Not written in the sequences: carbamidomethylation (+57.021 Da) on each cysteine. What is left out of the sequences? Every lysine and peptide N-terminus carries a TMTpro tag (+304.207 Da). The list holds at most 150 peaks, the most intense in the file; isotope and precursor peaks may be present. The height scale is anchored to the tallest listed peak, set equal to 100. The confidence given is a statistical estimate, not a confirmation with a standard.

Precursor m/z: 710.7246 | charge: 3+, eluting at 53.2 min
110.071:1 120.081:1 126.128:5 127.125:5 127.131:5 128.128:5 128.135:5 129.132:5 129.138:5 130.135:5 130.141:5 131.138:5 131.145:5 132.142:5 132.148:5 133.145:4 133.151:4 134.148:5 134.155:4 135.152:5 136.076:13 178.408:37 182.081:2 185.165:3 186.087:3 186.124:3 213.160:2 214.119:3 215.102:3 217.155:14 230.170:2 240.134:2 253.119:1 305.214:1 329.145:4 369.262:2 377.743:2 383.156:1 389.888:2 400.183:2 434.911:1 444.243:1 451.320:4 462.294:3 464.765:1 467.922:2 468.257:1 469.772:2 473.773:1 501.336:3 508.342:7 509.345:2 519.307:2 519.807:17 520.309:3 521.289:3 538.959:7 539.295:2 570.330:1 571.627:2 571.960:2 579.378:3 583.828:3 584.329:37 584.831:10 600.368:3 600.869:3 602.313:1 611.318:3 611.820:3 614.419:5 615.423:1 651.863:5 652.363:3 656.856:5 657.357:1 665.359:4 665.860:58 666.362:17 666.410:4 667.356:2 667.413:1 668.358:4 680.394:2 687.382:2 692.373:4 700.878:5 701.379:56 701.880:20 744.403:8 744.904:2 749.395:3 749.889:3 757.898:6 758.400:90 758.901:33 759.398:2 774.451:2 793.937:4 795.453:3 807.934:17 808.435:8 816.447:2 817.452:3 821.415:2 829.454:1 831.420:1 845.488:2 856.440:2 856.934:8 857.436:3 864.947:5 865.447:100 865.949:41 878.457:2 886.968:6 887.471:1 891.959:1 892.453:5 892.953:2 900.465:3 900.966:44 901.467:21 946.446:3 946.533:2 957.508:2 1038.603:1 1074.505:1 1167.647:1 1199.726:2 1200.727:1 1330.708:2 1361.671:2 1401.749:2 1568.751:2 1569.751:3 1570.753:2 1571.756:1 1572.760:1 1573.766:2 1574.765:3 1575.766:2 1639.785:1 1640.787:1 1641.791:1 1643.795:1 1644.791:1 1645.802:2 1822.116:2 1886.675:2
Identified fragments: 217.155 -> y2 +VV | 369.262 -> b1²⁺ +K | 462.294 -> b3²⁺ +GE | 1038.603 -> b4 +D | 519.807 -> b4²⁺ | 1167.647 -> b5 +E | 584.329 -> b5²⁺ | 1330.708 -> b6 +Y | 665.860 -> b6²⁺ | 1401.749 -> b7 +A | 701.379 -> b7²⁺ | 758.400 -> b8²⁺ +N | 807.934 -> b9²⁺ +V | 865.447 -> b10²⁺ +D | 900.966 -> b11²⁺ +A | 957.508 -> b12²⁺ +I | 656.856 -> b6-H2O²⁺ | 692.373 -> b7-H2O²⁺ | 749.395 -> b8-H2O²⁺ | 749.889 -> b8-NH3²⁺ | 856.440 -> b10-H2O²⁺ | 856.934 -> b10-NH3²⁺ | 891.959 -> b11-H2O²⁺ | 892.453 -> b11-NH3²⁺ | 185.165 -> internal-IV-CO | 186.087 -> internal-AN | 186.124 -> internal-NV-CO | 213.160 -> internal-IV | 214.119 -> internal-NV | 215.102 -> internal-VD | 329.145 -> internal-NVD | 400.183 -> internal-ANVD | 136.076 -> immonium Y | 305.214 -> intact tag | 126.128 -> reporter | 127.125 -> reporter | 127.131 -> reporter | 128.128 -> reporter | 128.135 -> reporter | 129.132 -> reporter | 129.138 -> reporter | 130.135 -> reporter | 130.141 -> reporter | 131.138 -> reporter | 131.145 -> reporter | 132.142 -> reporter | 132.148 -> reporter | 133.145 -> reporter | 133.151 -> reporter | 134.148 -> reporter | 134.155 -> reporter | 135.152 -> reporter | 520.309 -> b4²⁺ isotope | 584.831 -> b5²⁺ isotope | 657.357 -> b6-H2O²⁺ isotope | 666.362 -> b6²⁺ isotope | 701.880 -> b7²⁺ isotope | 758.901 -> b8²⁺ isotope | 759.398 -> b8²⁺ 2nd isotope | 808.435 -> b9²⁺ isotope | 857.436 -> b10-NH3²⁺ isotope | 865.949 -> b10²⁺ isotope | 892.953 -> b11-NH3²⁺ isotope | 901.467 -> b11²⁺ isotope
Leading candidate: KGEDEYANVDAIVV
Certainty: 0.99
Modifications: only the fixed ones
Formula: C82[13C]14H154N18[15N]4O31
Precursor error: +0.9 ppm
Explained intensity: 76%
Backbone bonds with an ion: 11 of 13
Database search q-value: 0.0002
From protein: FACT complex subunit SPT16 (SUPT16H, Q9Y5B9)
Species: Homo sapiens
Measured neutral mass: 2129.152 Da

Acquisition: Sample from Homo sapiens. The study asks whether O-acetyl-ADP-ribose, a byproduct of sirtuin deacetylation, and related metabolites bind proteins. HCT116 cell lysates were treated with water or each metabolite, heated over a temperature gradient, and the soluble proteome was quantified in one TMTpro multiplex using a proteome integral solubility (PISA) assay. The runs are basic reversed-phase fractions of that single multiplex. Sample conditions: strain: HCT116; material: cell lysate; extract: soluble fraction after 48-58 °C heat gradient; multiplexed treatments: water control, O-acetyl-ADP-ribose, ADP-ribose, nicotinamide, NAD, AMP (1 mM each). Protease for the digest: trypsin. Mass spectrometer Orbitrap Fusion Lumos, fragmentation HCD.